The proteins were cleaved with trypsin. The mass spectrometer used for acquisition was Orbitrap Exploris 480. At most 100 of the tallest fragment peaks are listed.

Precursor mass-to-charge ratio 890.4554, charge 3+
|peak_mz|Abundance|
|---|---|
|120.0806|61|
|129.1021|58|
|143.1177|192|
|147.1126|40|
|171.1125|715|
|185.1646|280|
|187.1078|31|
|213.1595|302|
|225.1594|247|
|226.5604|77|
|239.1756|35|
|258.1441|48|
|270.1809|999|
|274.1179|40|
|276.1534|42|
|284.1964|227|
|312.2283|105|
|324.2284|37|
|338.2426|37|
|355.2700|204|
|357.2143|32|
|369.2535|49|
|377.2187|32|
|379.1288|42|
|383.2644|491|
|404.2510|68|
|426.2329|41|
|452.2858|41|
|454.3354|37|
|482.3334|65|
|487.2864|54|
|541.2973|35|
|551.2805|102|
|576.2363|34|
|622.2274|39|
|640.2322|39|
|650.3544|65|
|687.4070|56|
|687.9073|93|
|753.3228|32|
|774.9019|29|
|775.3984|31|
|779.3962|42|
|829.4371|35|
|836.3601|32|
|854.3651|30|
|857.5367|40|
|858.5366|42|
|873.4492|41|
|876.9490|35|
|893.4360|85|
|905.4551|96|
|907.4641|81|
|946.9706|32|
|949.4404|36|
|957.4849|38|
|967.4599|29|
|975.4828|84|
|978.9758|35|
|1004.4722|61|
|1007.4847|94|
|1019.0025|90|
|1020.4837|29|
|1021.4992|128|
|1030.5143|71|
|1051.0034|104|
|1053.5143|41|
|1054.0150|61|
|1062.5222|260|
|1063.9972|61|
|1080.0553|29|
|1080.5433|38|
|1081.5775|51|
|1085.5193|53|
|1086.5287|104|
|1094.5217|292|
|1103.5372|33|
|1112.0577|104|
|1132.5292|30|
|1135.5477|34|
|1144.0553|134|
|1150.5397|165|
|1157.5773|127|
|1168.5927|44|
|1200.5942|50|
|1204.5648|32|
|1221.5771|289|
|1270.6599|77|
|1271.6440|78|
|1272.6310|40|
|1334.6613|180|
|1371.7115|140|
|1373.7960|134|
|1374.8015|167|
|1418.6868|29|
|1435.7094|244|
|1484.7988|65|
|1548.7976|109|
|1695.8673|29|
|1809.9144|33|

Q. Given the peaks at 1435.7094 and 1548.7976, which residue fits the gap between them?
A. Between the peaks lies a gap of 113.0882, matching leucine or isoleucine (L/I), for which the residue mass is 113.0841.

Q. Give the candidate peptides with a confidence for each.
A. VAVLVSSGM[Oxidation]GGFLTLAEQNEVM[Oxidation]KEK [99%]

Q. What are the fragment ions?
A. [(147.1126, "y1"), (276.1534, "y2"), (404.2510, "y3"), (551.2805, "y4"), (650.3544, "y5"), (779.3962, "y6"), (893.4360, "y7"), (1021.4992, "y8"), (1150.5397, "y9"), (1221.5771, "y10"), (1334.6613, "y11"), (1435.7094, "y12"), (1548.7976, "y13"), (774.9019, "y13 2+"), (1695.8673, "y14"), (876.9490, "y15 2+"), (1809.9144, "y16"), (905.4551, "y16 2+"), (978.9758, "y17 2+"), (1007.4847, "y18 2+"), (1051.0034, "y19 2+"), (1094.5217, "y20 2+"), (1144.0553, "y21 2+"), (1200.5942, "y22 2+"), (171.1125, "b2"), (270.1809, "b3"), (383.2644, "b4"), (482.3334, "b5"), (129.1021, "y1-H2O"), (258.1441, "y2-H2O"), (487.2864, "y4-CH4SO"), (829.4371, "y7-CH4SO"), (1004.4722, "y8-NH3"), (1132.5292, "y9-H2O"), (1157.5773, "y10-CH4SO"), (1270.6599, "y11-CH4SO"), (1371.7115, "y12-CH4SO"), (1418.6868, "y12-NH3"), (1484.7988, "y13-CH4SO"), (946.9706, "y17-CH4SO 2+"), (975.4828, "y18-CH4SO 2+"), (1019.0025, "y19-CH4SO 2+"), (1062.5222, "y20-CH4SO 2+"), (1085.5193, "y20-H2O 2+"), (1112.0577, "y21-CH4SO 2+"), (1135.5477, "y21-NH3 2+"), (1168.5927, "y22-CH4SO 2+"), (143.1177, "a2"), (355.2700, "a4"), (454.3354, "a5"), (185.1646, "int(VL-CO)"), (187.1078, "int(VS)"), (213.1595, "int(VL)"), (284.1964, "int(AVL)"), (312.2283, "int(VLV)"), (379.1288, "int(SSGM[Oxidation])"), (120.0806, "immonium F"), (775.3984, "y13 2+ M+1")]